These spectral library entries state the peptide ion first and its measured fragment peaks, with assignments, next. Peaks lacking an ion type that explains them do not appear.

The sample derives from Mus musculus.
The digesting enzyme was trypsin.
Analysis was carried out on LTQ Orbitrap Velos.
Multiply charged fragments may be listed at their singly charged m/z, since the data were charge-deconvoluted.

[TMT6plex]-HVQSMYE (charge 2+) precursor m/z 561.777
* 101.07 99 <imm. Q>
* 102.06 27 <imm. E>
* 104.05 143 <imm. M>
* 136.08 999 <imm. Y>
* 148.06 148 <y1>
* 198.09 52 <int(QS-H2O)>
* 216.10 22 <int(QS)>
* 230.17 164 <whole tag>
* 311.12 154 <y2>
* 332.19 380 <b4-H2O++>
* 332.69 41 <b4-NH3++>
* 339.24 79 <a1>
* 367.23 554 <b1>
* 438.30 61 <a2>
* 466.30 381 <b2>
* 566.36 26 <a3>
* 594.36 456 <b3>
* 653.40 96 <a4>
* 663.38 180 <b4-H2O>
* 681.39 478 <b4>
* 784.43 76 <a5>
* 794.42 24 <b5-H2O>
* 812.43 44 <b5>
Assignment confidence: 99%

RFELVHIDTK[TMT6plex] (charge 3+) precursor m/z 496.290
* 110.07 999 <imm. H>
* 120.08 49 <imm. F>
* 223.16 50 <int(HI-CO)>
* 230.17 69 <whole tag>
* 251.15 38 <int(HI)>
* 376.28 117 <y1>
* 433.22 78 <b3>
* 477.32 275 <y2>
* 546.30 192 <b4>
* 574.34 51 <y3-H2O>
* 592.35 591 <y3>
* 617.38 209 <a5>
* 628.35 36 <b5-NH3>
* 645.37 752 <b5>
* 705.44 317 <y4>
* 754.44 67 <a6>
* 782.43 191 <b6>
* 842.49 101 <y5>
* 1010.54 54 <b8>
Assignment confidence: 99%